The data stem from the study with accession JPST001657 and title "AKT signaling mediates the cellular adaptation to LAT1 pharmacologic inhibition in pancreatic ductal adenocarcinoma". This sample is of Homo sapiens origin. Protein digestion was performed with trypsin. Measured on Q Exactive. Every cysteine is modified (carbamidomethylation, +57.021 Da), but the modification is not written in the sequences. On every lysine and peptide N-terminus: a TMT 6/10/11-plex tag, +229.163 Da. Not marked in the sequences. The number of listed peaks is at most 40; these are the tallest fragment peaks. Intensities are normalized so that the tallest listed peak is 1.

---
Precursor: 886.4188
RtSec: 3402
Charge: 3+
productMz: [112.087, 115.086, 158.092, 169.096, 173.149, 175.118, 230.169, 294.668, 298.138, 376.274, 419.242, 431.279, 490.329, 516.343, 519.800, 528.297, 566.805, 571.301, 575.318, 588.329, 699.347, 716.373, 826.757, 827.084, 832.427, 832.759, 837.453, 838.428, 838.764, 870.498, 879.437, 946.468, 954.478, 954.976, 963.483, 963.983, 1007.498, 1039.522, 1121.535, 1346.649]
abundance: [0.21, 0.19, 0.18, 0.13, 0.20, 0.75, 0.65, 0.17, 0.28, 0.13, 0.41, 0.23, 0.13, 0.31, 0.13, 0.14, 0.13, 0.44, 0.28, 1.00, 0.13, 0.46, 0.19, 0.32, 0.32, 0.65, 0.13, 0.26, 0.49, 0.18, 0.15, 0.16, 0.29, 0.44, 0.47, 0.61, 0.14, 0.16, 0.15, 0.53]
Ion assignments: 112.09 is imm(R-NH3), 158.09 is y1-NH3, 175.12 is y1, 230.17 is tag ion, 294.67 is b3^2, 298.14 is internal PAE, 419.24 is y3, 571.30 is b3-NH3, 588.33 is b3, 699.35 is y6-NH3, 716.37 is y6, 879.44 is y7, 1007.50 is y8, 1121.54 is y9, 1346.65 is y11
Best candidate: SRDPGM(+15.99)VRS(+79.97)PQNQYPAELMR
Confidence: 90%
Modified residues: oxidation on M6 and phosphorylation on S9
Chemical formula: C105[13C]4H179N33[15N]O37PS2
Intensity explained: 46%
Source protein: DNA replication licensing factor MCM7 (MCM7, P33993)
Location: 113-132
Organism: Homo sapiens
Observed mass: 2656.235 Da